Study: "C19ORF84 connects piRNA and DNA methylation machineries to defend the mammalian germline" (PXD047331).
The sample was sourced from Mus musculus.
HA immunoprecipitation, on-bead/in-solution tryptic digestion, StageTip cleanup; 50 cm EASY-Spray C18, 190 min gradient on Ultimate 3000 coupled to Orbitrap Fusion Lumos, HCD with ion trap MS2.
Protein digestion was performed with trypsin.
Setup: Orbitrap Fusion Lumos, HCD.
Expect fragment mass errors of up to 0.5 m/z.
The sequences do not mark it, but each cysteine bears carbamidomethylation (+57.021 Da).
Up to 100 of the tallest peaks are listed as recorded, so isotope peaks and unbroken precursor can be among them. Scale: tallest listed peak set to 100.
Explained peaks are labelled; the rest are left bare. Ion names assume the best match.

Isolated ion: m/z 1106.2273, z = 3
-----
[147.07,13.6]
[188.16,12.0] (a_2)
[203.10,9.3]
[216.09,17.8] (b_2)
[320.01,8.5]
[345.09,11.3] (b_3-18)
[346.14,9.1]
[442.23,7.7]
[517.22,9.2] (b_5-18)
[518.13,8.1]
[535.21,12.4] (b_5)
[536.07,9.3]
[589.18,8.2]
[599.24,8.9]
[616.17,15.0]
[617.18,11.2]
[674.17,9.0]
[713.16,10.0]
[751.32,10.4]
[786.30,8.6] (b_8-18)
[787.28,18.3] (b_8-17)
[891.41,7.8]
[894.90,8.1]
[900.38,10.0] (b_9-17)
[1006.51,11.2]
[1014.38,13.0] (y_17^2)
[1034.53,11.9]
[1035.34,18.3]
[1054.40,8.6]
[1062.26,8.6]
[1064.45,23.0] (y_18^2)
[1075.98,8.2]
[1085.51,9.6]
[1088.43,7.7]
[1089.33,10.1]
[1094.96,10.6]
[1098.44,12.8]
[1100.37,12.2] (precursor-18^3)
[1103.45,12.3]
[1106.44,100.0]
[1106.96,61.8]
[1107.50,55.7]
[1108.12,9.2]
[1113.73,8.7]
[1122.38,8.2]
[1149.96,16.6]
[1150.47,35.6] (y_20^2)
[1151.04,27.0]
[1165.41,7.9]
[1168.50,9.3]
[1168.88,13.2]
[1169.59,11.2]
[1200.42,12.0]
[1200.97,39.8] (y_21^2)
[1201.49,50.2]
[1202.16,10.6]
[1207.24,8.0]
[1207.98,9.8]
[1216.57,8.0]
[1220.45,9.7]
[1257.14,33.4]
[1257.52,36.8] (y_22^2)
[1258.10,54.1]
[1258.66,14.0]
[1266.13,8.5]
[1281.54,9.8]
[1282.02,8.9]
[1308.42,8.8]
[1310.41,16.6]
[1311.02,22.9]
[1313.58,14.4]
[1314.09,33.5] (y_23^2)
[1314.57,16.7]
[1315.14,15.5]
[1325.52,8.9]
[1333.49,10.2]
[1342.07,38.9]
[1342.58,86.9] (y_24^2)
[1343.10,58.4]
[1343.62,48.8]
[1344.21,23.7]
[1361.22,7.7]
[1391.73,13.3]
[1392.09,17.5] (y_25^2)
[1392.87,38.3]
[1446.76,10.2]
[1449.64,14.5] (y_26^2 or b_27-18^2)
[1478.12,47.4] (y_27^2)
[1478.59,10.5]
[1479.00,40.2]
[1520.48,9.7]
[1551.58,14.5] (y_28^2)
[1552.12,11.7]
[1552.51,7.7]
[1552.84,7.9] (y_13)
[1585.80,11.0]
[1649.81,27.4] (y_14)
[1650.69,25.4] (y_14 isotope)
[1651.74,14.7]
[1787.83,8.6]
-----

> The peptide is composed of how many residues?
The peptide has 30 residues.

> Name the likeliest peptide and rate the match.
NTFGDVGLLTGDVQLHPEASCLIM[Oxidation]TTEILR, 99%

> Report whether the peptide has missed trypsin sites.
None were missed.

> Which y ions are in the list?
y13, y14, y17, y18, y20, y21, y22, y23, y24, y25, y27 and y28.